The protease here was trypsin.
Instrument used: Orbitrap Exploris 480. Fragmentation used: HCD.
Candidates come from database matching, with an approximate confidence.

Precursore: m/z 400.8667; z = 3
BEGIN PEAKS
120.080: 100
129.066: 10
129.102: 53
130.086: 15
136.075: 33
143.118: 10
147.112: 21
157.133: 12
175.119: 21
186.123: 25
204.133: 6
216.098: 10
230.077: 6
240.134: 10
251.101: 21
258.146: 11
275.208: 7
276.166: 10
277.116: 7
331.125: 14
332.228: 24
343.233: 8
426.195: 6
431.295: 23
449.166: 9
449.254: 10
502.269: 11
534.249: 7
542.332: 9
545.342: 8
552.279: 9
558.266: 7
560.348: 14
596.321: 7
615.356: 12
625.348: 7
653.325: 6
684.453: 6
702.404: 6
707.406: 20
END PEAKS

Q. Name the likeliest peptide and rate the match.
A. TNDYFEVGKK (high, 99%)

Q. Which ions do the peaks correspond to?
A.
  147.112 y1 +K
  275.208 y2 +K
  332.228 y3 +G
  431.295 y4 +V
  560.348 y5 +E
  707.406 y6 +F
  216.098 b2 +TN
  331.125 b3 +D
  129.102 y1-H2O
  130.086 y1-NH3
  542.332 y5-H2O
  186.123 internal-GK
  230.077 internal-ND
  277.116 internal-FE
  120.080 imm. F
  136.075 imm. Y

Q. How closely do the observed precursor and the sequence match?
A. Since the calculated m/z is 400.8680, the error works out to -3.3 ppm.

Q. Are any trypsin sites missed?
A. 1 (after K9).

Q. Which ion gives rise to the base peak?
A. Ion: imm. F. m/z: 120.080. Corresponds to the immonium ion of phenylalanine.